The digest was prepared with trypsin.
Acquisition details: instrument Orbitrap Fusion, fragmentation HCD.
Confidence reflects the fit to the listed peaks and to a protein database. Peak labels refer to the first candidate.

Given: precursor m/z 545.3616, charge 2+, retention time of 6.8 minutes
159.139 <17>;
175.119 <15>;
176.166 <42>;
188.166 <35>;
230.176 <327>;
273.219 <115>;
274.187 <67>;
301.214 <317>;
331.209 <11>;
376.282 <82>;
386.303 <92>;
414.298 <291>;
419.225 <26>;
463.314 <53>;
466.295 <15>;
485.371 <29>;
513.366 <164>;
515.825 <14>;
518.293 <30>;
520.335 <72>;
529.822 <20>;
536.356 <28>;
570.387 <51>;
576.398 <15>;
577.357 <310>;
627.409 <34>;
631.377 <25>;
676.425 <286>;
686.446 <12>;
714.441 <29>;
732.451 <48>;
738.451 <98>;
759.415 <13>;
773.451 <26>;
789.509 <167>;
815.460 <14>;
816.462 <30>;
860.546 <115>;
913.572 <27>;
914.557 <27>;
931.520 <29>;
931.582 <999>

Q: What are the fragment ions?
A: b1 (301.21), y4 (577.36), b2 (414.30), y5 (676.43), y6 (789.51), b3 (513.37), a1 (273.22), a2 (386.30), y1 (376.28), y3 (520.34), y2 (463.31), b4 (570.39), b5 (627.41), a3 (485.37), b6 (714.44), prec-H2O++ (536.36), a6 (686.45)

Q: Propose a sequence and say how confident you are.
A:
#1 [+229.1629]-AIVGGSK[+229.1629] 0.99

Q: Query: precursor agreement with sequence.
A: The error is +11.7 ppm, given a calculated m/z of 545.3552.

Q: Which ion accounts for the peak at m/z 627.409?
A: m/z 627.409 corresponds to b5, i.e. the first 5 residues (AIVGG), charge 1+.

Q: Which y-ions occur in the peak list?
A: y1, y2, y3, y4, y5 and y6.

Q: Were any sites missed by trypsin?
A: There are none.